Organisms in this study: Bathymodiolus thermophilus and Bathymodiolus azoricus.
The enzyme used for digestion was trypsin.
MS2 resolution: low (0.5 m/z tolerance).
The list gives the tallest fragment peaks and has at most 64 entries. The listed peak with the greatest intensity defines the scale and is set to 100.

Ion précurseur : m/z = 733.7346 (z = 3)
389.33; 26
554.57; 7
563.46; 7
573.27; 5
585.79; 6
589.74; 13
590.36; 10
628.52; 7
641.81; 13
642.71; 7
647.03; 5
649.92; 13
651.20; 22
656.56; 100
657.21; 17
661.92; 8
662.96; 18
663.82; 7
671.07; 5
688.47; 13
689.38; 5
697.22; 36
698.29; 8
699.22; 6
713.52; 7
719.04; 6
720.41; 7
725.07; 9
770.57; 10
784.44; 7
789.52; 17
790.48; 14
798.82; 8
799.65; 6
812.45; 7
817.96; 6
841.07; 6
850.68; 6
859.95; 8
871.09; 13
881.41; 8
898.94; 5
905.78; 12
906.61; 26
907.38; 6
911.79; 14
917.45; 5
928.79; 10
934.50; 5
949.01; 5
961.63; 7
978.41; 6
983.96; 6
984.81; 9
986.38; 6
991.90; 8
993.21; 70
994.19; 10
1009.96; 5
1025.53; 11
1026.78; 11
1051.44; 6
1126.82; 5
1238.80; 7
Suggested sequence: TIPGITTDNIVITATDIAGNAK (90%)
Theoretical neutral mass: 2198.1794 Da | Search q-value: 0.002
Ion assignments:
389.33	y4
563.46	b11²⁺
656.56	a7
688.47	y7
689.38	y7+i
697.22	b14-H2O²⁺
789.52	y8
961.63	y10
993.21	y20²⁺
1026.78	b10
1238.80	b12